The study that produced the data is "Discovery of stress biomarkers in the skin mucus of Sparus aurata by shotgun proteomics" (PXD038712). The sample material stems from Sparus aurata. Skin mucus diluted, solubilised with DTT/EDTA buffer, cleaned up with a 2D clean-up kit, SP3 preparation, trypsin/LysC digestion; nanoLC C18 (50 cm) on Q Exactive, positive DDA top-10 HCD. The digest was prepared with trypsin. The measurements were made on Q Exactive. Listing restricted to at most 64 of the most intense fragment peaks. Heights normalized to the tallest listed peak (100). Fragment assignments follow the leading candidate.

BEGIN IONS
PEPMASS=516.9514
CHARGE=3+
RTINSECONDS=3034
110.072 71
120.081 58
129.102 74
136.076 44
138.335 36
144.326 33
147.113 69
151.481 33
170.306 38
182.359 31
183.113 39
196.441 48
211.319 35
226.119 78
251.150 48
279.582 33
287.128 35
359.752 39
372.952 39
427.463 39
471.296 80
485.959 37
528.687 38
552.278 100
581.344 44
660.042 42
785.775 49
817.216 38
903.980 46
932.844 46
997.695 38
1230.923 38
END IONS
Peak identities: 147.11 -> y1 +K; 471.30 -> y4 +PQV; 251.15 -> b2 +HL; 552.28 -> b5 +ETA; 129.10 -> y1-H2O; 110.07 -> imm(H)
First choice: HLETAVEGLQPQVK
Posterior probability: 0.90
Modified residues: none
Calculated monoisotopic mass: 1547.8308 Da
Precursor mass error: +1.0 ppm
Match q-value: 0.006
Protein's organism: Sparus aurata